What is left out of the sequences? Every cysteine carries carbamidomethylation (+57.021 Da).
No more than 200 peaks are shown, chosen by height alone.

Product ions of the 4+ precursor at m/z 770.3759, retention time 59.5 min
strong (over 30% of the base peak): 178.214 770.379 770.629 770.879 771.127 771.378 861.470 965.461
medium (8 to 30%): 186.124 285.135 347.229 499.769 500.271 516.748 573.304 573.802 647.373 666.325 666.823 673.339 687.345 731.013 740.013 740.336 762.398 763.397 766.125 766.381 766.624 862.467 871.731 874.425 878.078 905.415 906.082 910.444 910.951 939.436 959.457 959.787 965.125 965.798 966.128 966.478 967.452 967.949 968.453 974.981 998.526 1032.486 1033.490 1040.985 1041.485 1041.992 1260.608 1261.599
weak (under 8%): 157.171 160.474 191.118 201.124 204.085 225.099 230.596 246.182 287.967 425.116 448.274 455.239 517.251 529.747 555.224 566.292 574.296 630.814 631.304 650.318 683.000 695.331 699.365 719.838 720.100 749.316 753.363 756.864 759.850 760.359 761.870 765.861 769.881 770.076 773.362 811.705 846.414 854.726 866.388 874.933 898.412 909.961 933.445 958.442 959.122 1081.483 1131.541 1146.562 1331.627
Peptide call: GKW[+15.9949]ERPFDVEATKEEDFHVDQATTVK (70%)
Annotation: 246.182 [y(2)]; 347.229 [y(3)]; 448.274 [y(4)]; 647.373 [y(6)]; 762.398 [y(7)]; 861.470 [y(8)]; 998.526 [y(9)]; 499.769 [y(9)++]; 573.304 [y(10)++]; 695.331 [y(12)++]; 759.850 [y(13)++]; 874.425 [y(15)++]; 909.961 [y(16)++]; 683.000 [y(18)+++]; 965.125 [y(24)+++]; 186.124 [b(2)]; 673.339 [b(5)]; 1032.486 [b(8)]; 516.748 [b(8)++]; 1131.541 [b(9)]; 566.292 [b(9)++]; 1260.608 [b(10)]; 630.814 [b(10)++]; 1331.627 [b(11)]; 666.325 [b(11)++]; 967.452 [b(16)++]; 1040.985 [b(17)++]; 740.013 [b(18)+++]; 965.461 [y(17)-H2O++]; 753.363 [b(6)-NH3]; 958.442 [b(16)-H2O++]; 765.861 [precursor-H2O++++]; 766.125 [precursor-NH3++++]; 770.379 [precursor++++]; 201.124 [internal-TV]; 285.135 [internal-FH]; 500.271 [y(9)++ iso1]; 517.251 [b(8)++ iso1]; 573.802 [y(10)++ iso1]; 666.823 [b(11)++ iso1]; 763.397 [y(7) iso1]; 766.381 [precursor-NH3++++ iso1]; 770.629 [precursor++++ iso1]; 770.879 [precursor++++ iso2]; 771.127 [precursor++++ iso3]; 862.467 [y(8) iso1]; 874.933 [y(15)++ iso1]; 967.949 [b(16)++ iso1]; 968.453 [b(16)++ iso2]; 1033.490 [b(8) iso1]; 1041.485 [b(17)++ iso1]; 1041.992 [b(17)++ iso2]

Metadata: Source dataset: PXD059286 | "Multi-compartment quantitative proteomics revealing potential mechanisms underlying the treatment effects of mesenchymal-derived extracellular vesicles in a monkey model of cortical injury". Sample origin: Macaca mulatta. Enzyme used for proteolysis: trypsin. The instrument was Orbitrap Fusion Lumos, and the fragmentation method was HCD.